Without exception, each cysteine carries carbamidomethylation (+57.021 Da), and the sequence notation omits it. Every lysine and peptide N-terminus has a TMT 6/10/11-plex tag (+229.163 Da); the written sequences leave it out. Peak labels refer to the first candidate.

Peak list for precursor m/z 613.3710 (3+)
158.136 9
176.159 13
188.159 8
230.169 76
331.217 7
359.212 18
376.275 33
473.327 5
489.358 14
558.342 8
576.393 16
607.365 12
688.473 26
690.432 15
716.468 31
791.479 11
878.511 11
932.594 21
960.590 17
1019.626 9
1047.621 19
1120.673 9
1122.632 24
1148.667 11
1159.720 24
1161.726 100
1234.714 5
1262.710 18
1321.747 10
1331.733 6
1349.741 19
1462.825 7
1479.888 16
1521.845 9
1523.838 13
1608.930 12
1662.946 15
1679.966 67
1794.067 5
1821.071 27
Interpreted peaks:
- 376.275: y1+
- 489.358: y2+
- 576.393: y3+
- 690.432: y4+
- 791.479: y5+
- 878.511: y6+
- 1122.632: y8+
- 1479.888: y9+
- 359.212: b1+
- 716.468: b2+
- 960.590: b4+
- 1047.621: b5+
- 1148.667: b6+
- 1262.710: b7+
- 1349.741: b8+
- 1462.825: b9+
- 1331.733: b8-H2O+
- 331.217: a1+
- 688.473: a2+
- 932.594: a4+
- 1019.626: a5+
- 1120.673: a6+
- 1234.714: a7+
- 1321.747: a8+
- 607.365: parent-H2O+++
- 230.169: tag ion
Proposed peptide: EKPFSTNSLK
How sure: 99%
Mods: only the fixed ones
Molecular formula: C75[13C]12H143N16[15N]3O23
Error: -0.3 ppm
Intensity explained: 59%
Source protein: Tight junction protein ZO-1 (NEMVEDRAFT_v1g242549, A7S398)
Species: Nematostella vectensis

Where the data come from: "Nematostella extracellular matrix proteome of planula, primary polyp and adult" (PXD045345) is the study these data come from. organism=Nematostella vectensis. Proteins were digested with trypsin. The peptides were measured on Q Exactive.